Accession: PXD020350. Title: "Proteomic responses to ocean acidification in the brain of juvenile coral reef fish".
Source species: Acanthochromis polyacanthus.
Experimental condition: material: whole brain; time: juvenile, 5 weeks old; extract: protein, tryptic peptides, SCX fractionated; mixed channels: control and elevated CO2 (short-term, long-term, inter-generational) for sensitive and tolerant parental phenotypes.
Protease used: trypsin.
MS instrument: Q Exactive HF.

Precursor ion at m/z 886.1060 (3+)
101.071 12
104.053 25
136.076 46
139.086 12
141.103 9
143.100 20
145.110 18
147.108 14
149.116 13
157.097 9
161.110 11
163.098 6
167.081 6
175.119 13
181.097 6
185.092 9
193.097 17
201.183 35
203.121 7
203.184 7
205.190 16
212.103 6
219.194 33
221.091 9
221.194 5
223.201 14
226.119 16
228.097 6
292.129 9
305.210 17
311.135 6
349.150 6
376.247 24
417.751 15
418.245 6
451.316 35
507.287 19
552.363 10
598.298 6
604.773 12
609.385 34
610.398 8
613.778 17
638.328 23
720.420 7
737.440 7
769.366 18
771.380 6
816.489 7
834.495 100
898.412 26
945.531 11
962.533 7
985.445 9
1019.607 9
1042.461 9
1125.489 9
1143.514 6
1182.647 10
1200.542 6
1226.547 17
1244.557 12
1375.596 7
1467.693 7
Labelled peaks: 101.071: immonium Q, 104.053: immonium M, 136.076: immonium Y, 157.097: int(VG), 193.097: int(GY-28), 221.091: int(GY), 226.119: int(QP), 292.129: int(YQ), 305.210: intact tag, 349.150: int(GYQ), 376.247: b1, 417.751: y5^2, 451.316: y1, 507.287: b2, 552.363: y2, 609.385: y3, 638.328: b3, 720.420: y4-17, 737.440: y4, 769.366: b4, 816.489: y5-18, 834.495: y5, 898.412: b5, 945.531: y6-17, 985.445: b6, 1042.461: b7, 1125.489: b8-18, 1143.514: b8, 1182.647: y8, 1226.547: b9-18, 1244.557: b9, 1375.596: b10
Peptide call: [iTRAQ8plex]-AMMMESGTTMVGYQPQGTK[iTRAQ8plex] [confident]
Modified residues: an iTRAQ 8-plex tag on the N-terminus and an iTRAQ 8-plex tag on K19 | Calculated monoisotopic mass: 2655.2990 Da | Mass error: -1.1 ppm | Bond coverage: 16 of 18 | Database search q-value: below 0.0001